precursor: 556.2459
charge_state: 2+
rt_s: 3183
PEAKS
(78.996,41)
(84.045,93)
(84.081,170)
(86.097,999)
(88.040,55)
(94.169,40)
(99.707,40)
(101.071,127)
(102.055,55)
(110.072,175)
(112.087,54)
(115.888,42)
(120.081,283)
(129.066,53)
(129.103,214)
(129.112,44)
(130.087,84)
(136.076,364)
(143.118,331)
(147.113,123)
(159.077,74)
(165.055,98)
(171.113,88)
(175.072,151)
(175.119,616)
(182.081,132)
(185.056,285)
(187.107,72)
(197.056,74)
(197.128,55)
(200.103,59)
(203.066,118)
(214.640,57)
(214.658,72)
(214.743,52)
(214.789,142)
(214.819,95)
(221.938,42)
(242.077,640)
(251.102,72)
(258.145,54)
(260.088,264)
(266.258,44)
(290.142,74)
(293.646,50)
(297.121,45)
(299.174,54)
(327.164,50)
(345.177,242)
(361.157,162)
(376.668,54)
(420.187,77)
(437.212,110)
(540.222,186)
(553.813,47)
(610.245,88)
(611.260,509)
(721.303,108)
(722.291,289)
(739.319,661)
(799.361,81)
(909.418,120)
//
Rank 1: DSGIQACFDR
ID confidence: 0.99
Calculated monoisotopic mass: 1110.4764 Da
Residues whose order the peaks leave open: D1-S2
Explained peaks: 175.119 [y1]; 290.142 [y2]; 437.212 [y3]; 540.222 [y4]; 611.260 [y5]; 739.319 [y6]; 909.418 [y8]; 203.066 [b2]; 260.088 [b3]; 420.187 [y3-17]; 721.303 [y6-18]; 722.291 [y6-17]; 361.157 [y6-18^2]; 185.056 [b2-18]; 242.077 [b3-18]; 88.040 [a1]; 175.072 [a2]; 143.118 [int(GI-28)]; 171.113 [int(GI)]; 200.103 [int(QA)]; 258.145 [int(SGI)]; 84.045 [Q-17 immonium]; 86.097 [L/I immonium]; 101.071 [Q immonium]; 112.087 [R-17 immonium]; 120.081 [F immonium]; 129.112 [R immonium]

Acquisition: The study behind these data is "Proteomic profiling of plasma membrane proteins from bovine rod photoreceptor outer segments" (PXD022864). Species listed for the study: Bos taurus and Mus musculus. Recorded for this sample: material: retina serial section; section number: 2. Proteins were digested with trypsin. Instrument and fragmentation method: Q Exactive HF, HCD.